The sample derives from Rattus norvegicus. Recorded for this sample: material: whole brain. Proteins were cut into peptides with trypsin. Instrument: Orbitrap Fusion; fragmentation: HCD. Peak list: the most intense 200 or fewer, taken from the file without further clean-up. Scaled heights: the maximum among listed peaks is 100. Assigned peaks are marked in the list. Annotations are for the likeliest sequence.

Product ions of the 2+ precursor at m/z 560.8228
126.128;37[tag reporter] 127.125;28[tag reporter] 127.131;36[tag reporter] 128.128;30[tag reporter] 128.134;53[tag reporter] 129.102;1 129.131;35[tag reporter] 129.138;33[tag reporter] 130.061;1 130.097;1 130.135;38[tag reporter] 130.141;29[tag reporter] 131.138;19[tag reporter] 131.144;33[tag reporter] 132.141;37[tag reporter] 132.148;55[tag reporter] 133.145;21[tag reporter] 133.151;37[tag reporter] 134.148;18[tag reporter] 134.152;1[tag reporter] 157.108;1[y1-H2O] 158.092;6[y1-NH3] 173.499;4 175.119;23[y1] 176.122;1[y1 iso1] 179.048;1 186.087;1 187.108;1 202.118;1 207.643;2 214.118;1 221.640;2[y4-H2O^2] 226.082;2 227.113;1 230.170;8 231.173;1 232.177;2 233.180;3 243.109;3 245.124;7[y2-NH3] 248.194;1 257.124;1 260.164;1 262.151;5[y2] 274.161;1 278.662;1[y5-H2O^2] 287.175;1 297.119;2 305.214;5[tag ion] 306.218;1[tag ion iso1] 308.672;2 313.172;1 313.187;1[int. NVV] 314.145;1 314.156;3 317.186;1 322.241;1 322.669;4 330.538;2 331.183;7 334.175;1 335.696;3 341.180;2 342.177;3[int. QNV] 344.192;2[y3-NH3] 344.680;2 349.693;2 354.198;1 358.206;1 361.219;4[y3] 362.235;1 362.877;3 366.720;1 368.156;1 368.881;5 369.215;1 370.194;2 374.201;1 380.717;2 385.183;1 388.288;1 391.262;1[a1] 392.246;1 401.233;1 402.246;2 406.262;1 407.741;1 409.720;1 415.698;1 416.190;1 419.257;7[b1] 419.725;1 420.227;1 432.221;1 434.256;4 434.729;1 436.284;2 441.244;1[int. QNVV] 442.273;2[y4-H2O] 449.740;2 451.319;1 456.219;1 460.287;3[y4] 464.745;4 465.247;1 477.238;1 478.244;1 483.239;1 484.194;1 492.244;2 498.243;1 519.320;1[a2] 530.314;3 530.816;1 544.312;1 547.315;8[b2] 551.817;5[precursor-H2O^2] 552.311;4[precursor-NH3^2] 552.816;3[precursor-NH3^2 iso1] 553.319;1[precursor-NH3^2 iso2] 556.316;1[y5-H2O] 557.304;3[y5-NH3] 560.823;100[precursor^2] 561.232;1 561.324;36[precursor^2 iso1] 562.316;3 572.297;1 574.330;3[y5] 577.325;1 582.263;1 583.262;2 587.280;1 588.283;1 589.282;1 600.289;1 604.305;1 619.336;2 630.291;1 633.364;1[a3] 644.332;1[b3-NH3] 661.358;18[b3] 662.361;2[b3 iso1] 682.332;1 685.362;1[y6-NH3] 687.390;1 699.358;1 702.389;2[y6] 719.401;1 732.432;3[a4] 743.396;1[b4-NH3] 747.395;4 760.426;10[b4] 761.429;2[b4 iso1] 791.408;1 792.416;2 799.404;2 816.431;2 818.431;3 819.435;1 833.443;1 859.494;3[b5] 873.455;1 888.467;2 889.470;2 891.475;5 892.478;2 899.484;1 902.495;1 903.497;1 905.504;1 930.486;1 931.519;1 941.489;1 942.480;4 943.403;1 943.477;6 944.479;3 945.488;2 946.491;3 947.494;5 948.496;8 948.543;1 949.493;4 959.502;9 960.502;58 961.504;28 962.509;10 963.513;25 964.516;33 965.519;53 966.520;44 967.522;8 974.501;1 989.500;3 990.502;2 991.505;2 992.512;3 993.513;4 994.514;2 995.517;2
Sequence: [+304.2071]-NQNVVSR
Confidence in the match: confident, 99%
Calculated mass: 1119.6321 Da | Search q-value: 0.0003 | Organism: Rattus norvegicus | Order not shown by the fragments: none